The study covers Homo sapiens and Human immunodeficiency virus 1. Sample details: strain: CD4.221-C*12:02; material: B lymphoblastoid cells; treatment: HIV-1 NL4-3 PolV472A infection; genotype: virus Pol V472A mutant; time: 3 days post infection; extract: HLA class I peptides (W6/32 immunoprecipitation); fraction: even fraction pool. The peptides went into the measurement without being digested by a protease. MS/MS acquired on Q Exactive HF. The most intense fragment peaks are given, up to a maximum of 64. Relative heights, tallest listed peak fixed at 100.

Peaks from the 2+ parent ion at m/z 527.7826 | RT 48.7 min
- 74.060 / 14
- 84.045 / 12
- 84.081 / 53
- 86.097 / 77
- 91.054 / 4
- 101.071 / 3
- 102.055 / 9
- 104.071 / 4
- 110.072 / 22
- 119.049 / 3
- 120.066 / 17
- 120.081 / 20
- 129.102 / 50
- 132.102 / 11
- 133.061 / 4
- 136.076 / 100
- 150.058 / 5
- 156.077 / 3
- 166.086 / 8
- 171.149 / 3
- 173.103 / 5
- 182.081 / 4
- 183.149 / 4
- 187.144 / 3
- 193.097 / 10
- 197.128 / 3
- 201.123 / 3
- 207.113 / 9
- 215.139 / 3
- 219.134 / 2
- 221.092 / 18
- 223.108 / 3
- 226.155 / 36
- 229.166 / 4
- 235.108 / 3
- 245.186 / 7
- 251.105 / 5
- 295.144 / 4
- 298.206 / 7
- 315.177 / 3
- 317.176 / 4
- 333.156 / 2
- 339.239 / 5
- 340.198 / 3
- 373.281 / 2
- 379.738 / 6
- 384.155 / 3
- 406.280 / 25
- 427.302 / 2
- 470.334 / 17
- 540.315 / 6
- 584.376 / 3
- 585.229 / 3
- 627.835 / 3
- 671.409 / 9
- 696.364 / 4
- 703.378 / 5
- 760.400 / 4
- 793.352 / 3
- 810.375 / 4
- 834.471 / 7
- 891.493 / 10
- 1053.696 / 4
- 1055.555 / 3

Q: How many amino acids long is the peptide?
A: Residues: 9.

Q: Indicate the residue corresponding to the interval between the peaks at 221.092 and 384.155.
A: The gap is 163.063, which matches tyrosine (Y), residue mass 163.063.

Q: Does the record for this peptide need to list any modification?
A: No modifications to list.

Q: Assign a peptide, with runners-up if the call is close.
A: YGYSNPKIL
Match confidence: 0.99

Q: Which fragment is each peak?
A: imm Y 136.076; imm L/I 86.097; imm K-NH3 84.081; int. PK 226.155; b(2)+ 221.092; y(4)+ 470.334; y(1)+ 132.102; y(8)+ 891.493; a(2)+ 193.097; y(6)+ 671.409; y(2)+ 245.186; y(7)+ 834.471; int. PKI 339.239; int. YS 251.105; b(7)+ 810.375; int. YS-CO 223.108; b(3)+ 384.155; int. NPK 340.198; y(5)+ 584.376; b(5)+ 585.229; b(7)-NH3+ 793.352; y(3)+ 373.281

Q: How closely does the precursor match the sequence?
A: Theoretical m/z = 527.7820, thus error = +1.1 ppm.

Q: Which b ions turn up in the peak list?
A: b2, b3, b5 and b7.

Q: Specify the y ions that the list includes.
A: y1, y2, y3, y4, y5, y6, y7 and y8.